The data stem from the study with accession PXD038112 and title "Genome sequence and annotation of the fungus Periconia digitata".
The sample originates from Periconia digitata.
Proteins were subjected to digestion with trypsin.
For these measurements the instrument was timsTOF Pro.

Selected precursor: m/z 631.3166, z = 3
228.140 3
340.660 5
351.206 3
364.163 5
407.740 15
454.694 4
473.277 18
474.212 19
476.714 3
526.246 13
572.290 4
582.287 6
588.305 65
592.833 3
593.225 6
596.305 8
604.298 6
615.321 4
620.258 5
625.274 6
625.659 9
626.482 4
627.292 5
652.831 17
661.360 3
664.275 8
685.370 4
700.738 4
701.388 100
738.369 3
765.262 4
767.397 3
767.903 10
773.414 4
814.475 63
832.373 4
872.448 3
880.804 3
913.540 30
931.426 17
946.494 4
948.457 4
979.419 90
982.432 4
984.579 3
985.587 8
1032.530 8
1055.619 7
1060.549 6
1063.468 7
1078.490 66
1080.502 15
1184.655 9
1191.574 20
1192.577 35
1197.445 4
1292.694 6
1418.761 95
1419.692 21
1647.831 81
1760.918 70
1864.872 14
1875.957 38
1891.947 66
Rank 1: MLNDPHEAAVLIDNAIR (99%)
PTMs: none
Mass error: -18.1 ppm
Matched intensity: 72%
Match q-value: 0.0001
Source protein: Pyruvate decarboxylase (PDIGIT_LOCUS11556, A0A9W4UQC2)
Location: 147-163
Precursor neutral mass: 1890.928 Da
Order not fixed by the main ion series: N14-R17
Peak annotations: y7^2+ = 407.74, b8^2+ = 454.69, y4 = 473.28, y5 = 588.31, y11^2+ = 592.83, b12^2+ = 652.83, y12^2+ = 661.36, y6 = 701.39, y14^2+ = 767.40, y7 = 814.48, y16-17^2+ = 872.45, y8 = 913.54, b9 = 979.42, y9 = 984.58, y10 = 1055.62, b10 = 1078.49, y11 = 1184.66, b11 = 1191.57, y13 = 1418.76, b13 = 1419.69, y15 = 1647.83, y16 = 1760.92, p = 1891.95